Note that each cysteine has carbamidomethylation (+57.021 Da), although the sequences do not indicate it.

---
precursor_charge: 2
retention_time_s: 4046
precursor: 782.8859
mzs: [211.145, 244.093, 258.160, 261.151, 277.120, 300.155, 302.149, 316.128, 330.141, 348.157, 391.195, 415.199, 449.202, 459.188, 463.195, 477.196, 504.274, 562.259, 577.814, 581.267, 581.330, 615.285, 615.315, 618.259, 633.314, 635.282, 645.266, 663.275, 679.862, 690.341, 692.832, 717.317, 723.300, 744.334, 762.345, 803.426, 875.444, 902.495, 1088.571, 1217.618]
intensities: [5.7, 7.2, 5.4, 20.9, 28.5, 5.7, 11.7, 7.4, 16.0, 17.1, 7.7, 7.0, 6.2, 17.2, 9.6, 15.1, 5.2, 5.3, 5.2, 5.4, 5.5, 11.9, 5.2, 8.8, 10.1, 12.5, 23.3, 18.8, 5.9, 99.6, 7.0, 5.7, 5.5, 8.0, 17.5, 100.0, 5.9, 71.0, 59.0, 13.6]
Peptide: EAFEWVIGEIESR, probability 98%
Modifications: none
Monoisotopic mass: 1563.7569 Da
Precursor error: +0.2 ppm
Neutral mass: 1563.757 Da
Interpreted peaks: 391.195 is y3 +ESR; 504.274 is y4 +I; 633.314 is y5 +E; 690.341 is y6 +G; 803.426 is y7 +I; 902.495 is y8 +V; 1088.571 is y9 +W; 1217.618 is y10 +E; 348.157 is b3 +EAF; 477.196 is b4 +E; 663.275 is b5 +W; 762.345 is b6 +V; 875.444 is b7 +I; 615.315 is y5-18; 330.141 is b3-18; 459.188 is b4-18; 645.266 is b5-18; 744.334 is b6-18; 449.202 is a4; 635.282 is a5; 277.120 is internal FE; 300.155 is internal IGE; 316.128 is internal EW; 415.199 is internal EWV; 463.195 is internal FEW

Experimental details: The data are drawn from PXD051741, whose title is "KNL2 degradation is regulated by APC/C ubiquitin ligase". Taxonomy: Arabidopsis thaliana. Experimental condition: extract: IgG bead affinity purification, in-gel tryptic digest. The sample was digested using trypsin. Spectra from maXis.